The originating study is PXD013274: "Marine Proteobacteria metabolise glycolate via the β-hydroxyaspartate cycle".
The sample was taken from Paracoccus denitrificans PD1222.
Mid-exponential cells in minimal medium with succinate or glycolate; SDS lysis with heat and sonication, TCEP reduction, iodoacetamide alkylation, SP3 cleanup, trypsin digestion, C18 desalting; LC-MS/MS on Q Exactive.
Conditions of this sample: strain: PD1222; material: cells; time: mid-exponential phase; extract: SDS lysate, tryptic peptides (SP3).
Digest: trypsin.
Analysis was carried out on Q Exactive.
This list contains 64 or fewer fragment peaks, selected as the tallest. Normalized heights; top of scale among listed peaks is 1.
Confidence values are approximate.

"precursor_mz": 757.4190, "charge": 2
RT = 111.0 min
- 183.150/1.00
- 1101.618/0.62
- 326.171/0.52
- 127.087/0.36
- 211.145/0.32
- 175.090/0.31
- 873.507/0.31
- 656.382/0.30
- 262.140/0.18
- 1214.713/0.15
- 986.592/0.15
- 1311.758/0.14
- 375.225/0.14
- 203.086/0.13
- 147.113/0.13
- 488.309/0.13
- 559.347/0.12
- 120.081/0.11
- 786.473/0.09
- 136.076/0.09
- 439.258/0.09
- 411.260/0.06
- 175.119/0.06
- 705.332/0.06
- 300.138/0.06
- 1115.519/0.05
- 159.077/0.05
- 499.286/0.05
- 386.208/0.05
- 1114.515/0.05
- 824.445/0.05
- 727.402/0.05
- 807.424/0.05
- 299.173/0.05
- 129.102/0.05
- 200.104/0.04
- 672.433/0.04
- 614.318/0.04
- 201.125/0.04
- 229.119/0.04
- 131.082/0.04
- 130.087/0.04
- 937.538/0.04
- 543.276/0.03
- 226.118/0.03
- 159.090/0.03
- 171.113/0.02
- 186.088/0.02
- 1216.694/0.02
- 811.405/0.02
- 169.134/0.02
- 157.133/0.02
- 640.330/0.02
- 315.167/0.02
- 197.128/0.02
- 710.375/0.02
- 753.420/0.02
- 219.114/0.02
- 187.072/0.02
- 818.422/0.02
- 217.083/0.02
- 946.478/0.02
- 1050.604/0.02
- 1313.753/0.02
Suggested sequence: AMPIDLSNLALLDK
Assignment confidence: firm
Close rivals: nothing close
Mods: none
Theoretical neutral mass: 1512.8222 Da
Mass error: +0.8 ppm
Intensity explained: 75%
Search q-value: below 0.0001
Organism: Paracoccus denitrificans
Order not shown by the fragments: A1-M2
Fragment ions:
147.113,y1
262.140,y2
375.225,y3
488.309,y4
559.347,y5
672.433,y6
786.473,y7
873.507,y8
986.592,y9
1101.618,y10
1214.713,y11
1311.758,y12
656.382,y12^2
203.086,b2
300.138,b3
129.102,y1-H2O
130.087,y1-NH3
175.090,a2
183.150,int. PI-CO
201.125,int. LS
211.145,int. PI
229.119,int. ID
299.173,int. NLA
315.167,int. LSN
326.171,int. PID
439.258,int. PIDL
640.330,int. PIDLSN